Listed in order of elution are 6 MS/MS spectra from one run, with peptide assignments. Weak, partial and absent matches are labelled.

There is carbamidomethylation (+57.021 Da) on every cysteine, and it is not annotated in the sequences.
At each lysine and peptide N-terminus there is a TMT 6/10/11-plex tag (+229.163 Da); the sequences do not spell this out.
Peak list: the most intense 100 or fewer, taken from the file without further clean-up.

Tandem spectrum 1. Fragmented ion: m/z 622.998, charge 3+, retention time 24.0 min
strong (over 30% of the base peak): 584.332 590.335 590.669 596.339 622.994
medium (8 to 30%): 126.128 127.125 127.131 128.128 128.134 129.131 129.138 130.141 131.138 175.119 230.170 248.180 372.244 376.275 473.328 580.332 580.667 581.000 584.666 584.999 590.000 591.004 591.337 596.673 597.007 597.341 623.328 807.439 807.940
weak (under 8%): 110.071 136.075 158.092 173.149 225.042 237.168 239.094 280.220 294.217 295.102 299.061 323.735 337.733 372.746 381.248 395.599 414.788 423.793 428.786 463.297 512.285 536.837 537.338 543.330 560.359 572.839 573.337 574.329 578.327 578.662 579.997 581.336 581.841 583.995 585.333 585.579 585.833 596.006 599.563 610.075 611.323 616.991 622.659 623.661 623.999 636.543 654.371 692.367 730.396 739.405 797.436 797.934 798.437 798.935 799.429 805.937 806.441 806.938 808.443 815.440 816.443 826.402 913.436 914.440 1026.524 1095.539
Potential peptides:
1) KSS(ph)ISSNYTSVR, very strong, 98%
Molecular formula: C71[13C]8H134N19[15N]2O28P | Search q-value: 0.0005 | Order taken from the database: S6-V11
Ions assigned: 175.119: y1 | 826.402: y7 | 913.436: y8 | 1026.524: y9 | 294.217: b1 2+ | 337.733: b2 2+ | 158.092: y1-NH3 | 1095.539: y10-H3PO4 | 372.244: b3-H3PO4 2+ | 428.786: b4-H3PO4 2+ | 512.285: b5-H2O 2+ | 572.839: b7-H3PO4 2+ | 654.371: b8-H3PO4 2+ | 590.335: precursor-H3PO4 3+ | 616.991: precursor-H2O 3+ | 622.994: precursor 3+ | 136.075: imm Y | 230.170: cleaved tag | 126.128: reporter | 127.125: reporter | 127.131: reporter | 128.128: reporter | 128.134: reporter | 129.131: reporter | 129.138: reporter | 130.141: reporter | 131.138: reporter | 372.746: b3-H3PO4 2+ isotope | 573.337: b7-H3PO4 2+ isotope | 590.669: precursor-H3PO4 3+ isotope | 591.004: precursor-H3PO4 3+ 2nd isotope | 591.337: precursor-H3PO4 3+ 3rd isotope | 623.328: precursor 3+ isotope | 623.661: precursor 3+ 2nd isotope | 623.999: precursor 3+ 3rd isotope | 914.440: y8 isotope

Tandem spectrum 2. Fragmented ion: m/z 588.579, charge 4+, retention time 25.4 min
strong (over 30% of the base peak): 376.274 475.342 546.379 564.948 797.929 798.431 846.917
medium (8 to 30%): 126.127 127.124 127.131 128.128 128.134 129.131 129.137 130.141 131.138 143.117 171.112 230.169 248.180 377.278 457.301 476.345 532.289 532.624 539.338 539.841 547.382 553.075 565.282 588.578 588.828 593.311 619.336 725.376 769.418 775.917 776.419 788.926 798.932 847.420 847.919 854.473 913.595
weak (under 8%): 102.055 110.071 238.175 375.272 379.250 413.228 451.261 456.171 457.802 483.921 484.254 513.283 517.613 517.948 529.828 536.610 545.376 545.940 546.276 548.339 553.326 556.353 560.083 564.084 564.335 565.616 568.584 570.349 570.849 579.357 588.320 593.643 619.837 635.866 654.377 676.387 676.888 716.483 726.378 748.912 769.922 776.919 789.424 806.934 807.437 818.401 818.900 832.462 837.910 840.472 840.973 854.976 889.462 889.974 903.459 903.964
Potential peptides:
1) RKTS(ph)PEPDGEGIAVK, strong, 95%
2) RKT(ph)SPEPDGEGIAVK, very weak, 5%
The doubt is over which residue is modified.
Molecular formula: C91[13C]12H175N23[15N]3O33P | Order taken from the database: R1-E6, P7-D8, G9-E10
Ions assigned, assuming the first: 376.274: y1 | 475.342: y2 | 238.175: y2 2+ | 546.379: y3 | 716.483: y5 | 619.336: b6 2+ | 413.228: b6 3+ | 725.376: b8 2+ | 483.921: b8 3+ | 818.401: b10 2+ | 545.940: b10 3+ | 846.917: b11 2+ | 564.948: b11 3+ | 903.459: b12 2+ | 913.595: b4-H3PO4 | 457.301: b4-H3PO4 2+ | 570.349: b6-H3PO4 2+ | 676.387: b8-H3PO4 2+ | 769.418: b10-H3PO4 2+ | 797.929: b11-H3PO4 2+ | 837.910: b11-H2O 2+ | 854.473: b12-H3PO4 2+ | 564.084: precursor-H3PO4 4+ | 588.578: precursor 4+ | 143.117: int. GI-CO | 171.112: int. GI | 456.171: int. PDGEG | 102.055: imm E | 230.169: cleaved tag | 126.127: reporter | 127.124: reporter | 127.131: reporter | 128.128: reporter | 128.134: reporter | 129.131: reporter | 129.137: reporter | 130.141: reporter | 131.138: reporter | 377.278: y1 isotope | 457.802: b4-H3PO4 2+ isotope | 476.345: y2 isotope | 484.254: b8 3+ isotope | 546.276: b10 3+ isotope | 547.382: y3 isotope | 564.335: precursor-H3PO4 4+ isotope | 565.282: b11 3+ isotope | 565.616: b11 3+ 2nd isotope | 570.849: b6-H3PO4 2+ isotope | 588.828: precursor 4+ isotope | 619.837: b6 2+ isotope | 676.888: b8-H3PO4 2+ isotope | 769.922: b10-H3PO4 2+ isotope | 798.431: b11-H3PO4 2+ isotope | 798.932: b11-H3PO4 2+ 2nd isotope | 818.900: b10 2+ isotope | 847.420: b11 2+ isotope | 847.919: b11 2+ 2nd isotope | 854.976: b12-H3PO4 2+ isotope | 903.964: b12 2+ isotope

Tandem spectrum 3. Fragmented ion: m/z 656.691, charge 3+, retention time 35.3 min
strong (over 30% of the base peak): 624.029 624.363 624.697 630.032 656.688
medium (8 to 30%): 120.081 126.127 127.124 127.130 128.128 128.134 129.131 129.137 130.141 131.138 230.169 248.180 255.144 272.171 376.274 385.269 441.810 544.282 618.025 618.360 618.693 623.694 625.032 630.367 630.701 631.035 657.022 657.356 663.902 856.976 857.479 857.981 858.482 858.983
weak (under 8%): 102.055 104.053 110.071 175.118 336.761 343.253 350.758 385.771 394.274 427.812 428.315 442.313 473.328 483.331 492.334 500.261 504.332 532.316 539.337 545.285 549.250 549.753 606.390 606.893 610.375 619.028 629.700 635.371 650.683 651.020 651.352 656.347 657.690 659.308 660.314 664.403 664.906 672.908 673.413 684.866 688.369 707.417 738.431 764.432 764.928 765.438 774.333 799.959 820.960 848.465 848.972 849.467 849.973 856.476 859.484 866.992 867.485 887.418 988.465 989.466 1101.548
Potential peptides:
1) LKS(ph)ITLDDSNAPR, very strong, 99%
Molecular formula: C76[13C]8H145N20[15N]2O29P | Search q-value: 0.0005 | Order taken from the database: S9-A11
Ions assigned: 175.118: y1 | 272.171: y2 | 544.282: y5 | 659.308: y6 | 774.333: y7 | 887.418: y8 | 988.465: y9 | 1101.548: y10 | 343.253: b1 | 350.758: b2 2+ | 255.144: y2-NH3 | 385.269: b3-H3PO4 2+ | 441.810: b4-H3PO4 2+ | 492.334: b5-H3PO4 2+ | 532.316: b5-H2O 2+ | 606.390: b7-H3PO4 2+ | 663.902: b8-H3PO4 2+ | 707.417: b9-H3PO4 2+ | 764.432: b10-H3PO4 2+ | 799.959: b11-H3PO4 2+ | 624.029: precursor-H3PO4 3+ | 650.683: precursor-H2O 3+ | 656.688: precursor 3+ | 230.169: cleaved tag | 126.127: reporter | 127.124: reporter | 127.130: reporter | 128.128: reporter | 128.134: reporter | 129.131: reporter | 129.137: reporter | 130.141: reporter | 131.138: reporter | 385.771: b3-H3PO4 2+ isotope | 442.313: b4-H3PO4 2+ isotope | 545.285: y5 isotope | 606.893: b7-H3PO4 2+ isotope | 624.363: precursor-H3PO4 3+ isotope | 624.697: precursor-H3PO4 3+ 2nd isotope | 625.032: precursor-H3PO4 3+ 3rd isotope | 651.020: precursor-H2O 3+ isotope | 651.352: precursor-H2O 3+ 2nd isotope | 657.022: precursor 3+ isotope | 657.356: precursor 3+ 2nd isotope | 657.690: precursor 3+ 3rd isotope | 660.314: y6 isotope | 664.403: b8-H3PO4 2+ isotope | 664.906: b8-H3PO4 2+ 2nd isotope | 764.928: b10-H3PO4 2+ isotope | 989.466: y9 isotope

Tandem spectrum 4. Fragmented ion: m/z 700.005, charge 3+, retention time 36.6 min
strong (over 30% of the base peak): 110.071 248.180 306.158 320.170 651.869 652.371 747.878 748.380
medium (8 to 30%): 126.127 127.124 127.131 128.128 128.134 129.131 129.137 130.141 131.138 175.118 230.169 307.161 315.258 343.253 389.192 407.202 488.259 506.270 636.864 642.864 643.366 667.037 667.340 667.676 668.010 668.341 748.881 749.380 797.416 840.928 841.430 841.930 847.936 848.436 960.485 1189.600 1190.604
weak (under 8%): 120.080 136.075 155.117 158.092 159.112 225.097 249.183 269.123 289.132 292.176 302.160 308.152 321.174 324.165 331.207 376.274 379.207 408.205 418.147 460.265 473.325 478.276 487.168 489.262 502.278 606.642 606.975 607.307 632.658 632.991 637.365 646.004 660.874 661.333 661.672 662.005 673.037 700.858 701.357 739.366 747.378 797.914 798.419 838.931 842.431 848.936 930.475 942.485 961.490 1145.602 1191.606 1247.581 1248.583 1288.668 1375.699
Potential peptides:
1) SLHS(ph)VPGNLSTAFGDMR, strong, 95%
Molecular formula: C84[13C]4H142N24[15N]O30PS | Order taken from the database: S1-D15
Ions assigned: 175.118: y1 | 306.158: y2 | 158.092: y1-NH3 | 289.132: y2-NH3 | 1247.581: y12-H2O | 502.278: b8-H3PO4 2+ | 847.936: b15-H3PO4 2+ | 667.340: precursor-H3PO4 3+ | 269.123: int. PGN | 418.147: int. LHS(ph) | 110.071: imm H | 120.080: imm F | 230.169: cleaved tag | 126.127: reporter | 127.124: reporter | 127.131: reporter | 128.128: reporter | 128.134: reporter | 129.131: reporter | 129.137: reporter | 130.141: reporter | 131.138: reporter | 307.161: y2 isotope | 667.676: precursor-H3PO4 3+ isotope | 668.010: precursor-H3PO4 3+ 2nd isotope | 668.341: precursor-H3PO4 3+ 3rd isotope | 848.436: b15-H3PO4 2+ isotope | 848.936: b15-H3PO4 2+ 2nd isotope | 1248.583: y12-H2O isotope

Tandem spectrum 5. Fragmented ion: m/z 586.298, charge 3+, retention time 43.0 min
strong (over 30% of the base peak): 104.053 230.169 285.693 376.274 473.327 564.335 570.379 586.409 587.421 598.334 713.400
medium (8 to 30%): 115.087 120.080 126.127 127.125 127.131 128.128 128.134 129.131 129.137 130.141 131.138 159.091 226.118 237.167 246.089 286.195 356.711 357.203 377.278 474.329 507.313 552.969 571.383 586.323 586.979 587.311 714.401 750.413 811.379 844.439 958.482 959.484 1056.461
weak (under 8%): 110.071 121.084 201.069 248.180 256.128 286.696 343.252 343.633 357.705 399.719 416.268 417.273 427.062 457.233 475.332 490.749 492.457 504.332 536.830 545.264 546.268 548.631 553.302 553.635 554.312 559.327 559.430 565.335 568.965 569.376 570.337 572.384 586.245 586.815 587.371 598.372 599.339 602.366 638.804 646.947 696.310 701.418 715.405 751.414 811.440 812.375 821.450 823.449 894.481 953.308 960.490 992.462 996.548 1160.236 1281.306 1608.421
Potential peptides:
1) SVS(ph)LDMNMPPK, very strong, 98%
Molecular formula: C67[13C]8H128N15[15N]2O24PS2 | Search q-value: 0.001 | Order taken from the database: S1-V2, S3-D5, M6-N7
Ions assigned: 376.274: y1 | 473.327: y2 | 237.167: y2 2+ | 570.379: y3 | 285.693: y3 2+ | 701.418: y4 | 416.268: b2 | 811.379: b5 | 1056.461: b7 | 399.719: y5-NH3 2+ | 598.372: b4-H3PO4 | 713.400: b5-H3PO4 | 844.439: b6-H3PO4 | 958.482: b7-H3PO4 | 246.089: int. MN | 104.053: imm M | 230.169: cleaved tag | 126.127: reporter | 127.125: reporter | 127.131: reporter | 128.128: reporter | 128.134: reporter | 129.131: reporter | 129.137: reporter | 130.141: reporter | 131.138: reporter | 286.195: y3 2+ isotope | 286.696: y3 2+ 2nd isotope | 377.278: y1 isotope | 474.329: y2 isotope | 475.332: y2 2nd isotope | 571.383: y3 isotope | 572.384: y3 2nd isotope | 714.401: b5-H3PO4 isotope | 715.405: b5-H3PO4 2nd isotope | 812.375: b5 isotope | 959.484: b7-H3PO4 isotope | 960.490: b7-H3PO4 2nd isotope

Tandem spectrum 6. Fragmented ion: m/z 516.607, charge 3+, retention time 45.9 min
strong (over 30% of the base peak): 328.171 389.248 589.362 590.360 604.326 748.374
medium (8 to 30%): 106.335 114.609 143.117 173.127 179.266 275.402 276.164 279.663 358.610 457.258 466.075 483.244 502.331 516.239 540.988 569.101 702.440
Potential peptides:
1) ASS(ph)FSGISILTR, weak, 45%
2) AS(ph)SFSGISILTR, weak, 40%
3) ASSFS(ph)GISILTR, very weak, 10%
The doubt is over which residue is modified.
Ions assigned, assuming the first: 276.164: y2 | 389.248: y3 | 502.331: y4 | 589.362: y5 | 702.440: y6 | 457.258: b3-H3PO4 | 604.326: b4-H3PO4 | 748.374: b6-H3PO4 | 590.360: y5 isotope

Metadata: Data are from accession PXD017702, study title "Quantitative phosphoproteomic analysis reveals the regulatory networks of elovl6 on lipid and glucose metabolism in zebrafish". Origin (species): Danio rerio. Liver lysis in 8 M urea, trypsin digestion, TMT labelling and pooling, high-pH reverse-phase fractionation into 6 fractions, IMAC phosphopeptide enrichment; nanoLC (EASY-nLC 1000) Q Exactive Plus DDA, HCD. Recorded for this sample: material: liver; extract: IMAC phosphopeptide enrichment; tmt mix: wild type and elovl6 knockout livers. The digest was prepared with trypsin. Acquisition details: instrument Q Exactive Plus, fragmentation HCD.